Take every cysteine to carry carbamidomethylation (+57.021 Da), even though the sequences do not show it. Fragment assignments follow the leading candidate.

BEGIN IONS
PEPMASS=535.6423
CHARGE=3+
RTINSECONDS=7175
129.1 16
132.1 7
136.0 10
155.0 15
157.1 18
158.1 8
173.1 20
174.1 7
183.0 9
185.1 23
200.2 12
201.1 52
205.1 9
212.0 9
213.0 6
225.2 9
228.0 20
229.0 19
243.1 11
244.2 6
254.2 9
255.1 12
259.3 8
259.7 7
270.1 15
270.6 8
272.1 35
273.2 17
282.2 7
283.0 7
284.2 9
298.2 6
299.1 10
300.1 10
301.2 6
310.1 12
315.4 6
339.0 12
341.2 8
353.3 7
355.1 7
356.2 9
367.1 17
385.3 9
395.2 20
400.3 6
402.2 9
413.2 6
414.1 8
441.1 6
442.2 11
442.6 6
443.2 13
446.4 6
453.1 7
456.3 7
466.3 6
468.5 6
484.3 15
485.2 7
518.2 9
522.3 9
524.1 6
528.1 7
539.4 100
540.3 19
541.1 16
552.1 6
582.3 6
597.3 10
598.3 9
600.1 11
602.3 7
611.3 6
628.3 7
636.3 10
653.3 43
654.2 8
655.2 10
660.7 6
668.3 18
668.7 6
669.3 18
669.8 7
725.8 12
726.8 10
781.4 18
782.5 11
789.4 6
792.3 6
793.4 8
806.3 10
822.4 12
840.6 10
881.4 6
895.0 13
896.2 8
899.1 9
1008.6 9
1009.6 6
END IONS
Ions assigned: y2 272.1, y3 385.3, y4 442.2, y5 539.4, y6 653.3, y7 781.4, y9 1008.6, b2 201.1, b3 300.1, b4 413.2, b5 484.3, b7^2 356.2, b11^2 582.3, y1-H2O 157.1, y2-H2O 254.2, y5-NH3 522.3, b3-H2O 282.2, b4-H2O 395.2, b5-H2O 466.3, a2 173.1, a5 456.3, b6 or y11^2 597.3, y5+i 540.3, y6+i 654.2, y7+i 782.5, y9+i 1009.6
Leading candidate: EAVLALNIQNPGIPR, 99%
Calculated mass: 1603.9046 Da; Error: +0.3 ppm; Matched intensity: 40%; Backbone bonds with an ion: 12 of 14; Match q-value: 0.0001; Protein match: Semaphorin-4A (Sema4a, Q62178); Position in protein: 82-96; Species: Mus musculus

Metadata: Organism of origin: Mus musculus. Cleaved with trypsin. Low-resolution MS/MS; allow 0.5 m/z on fragment masses.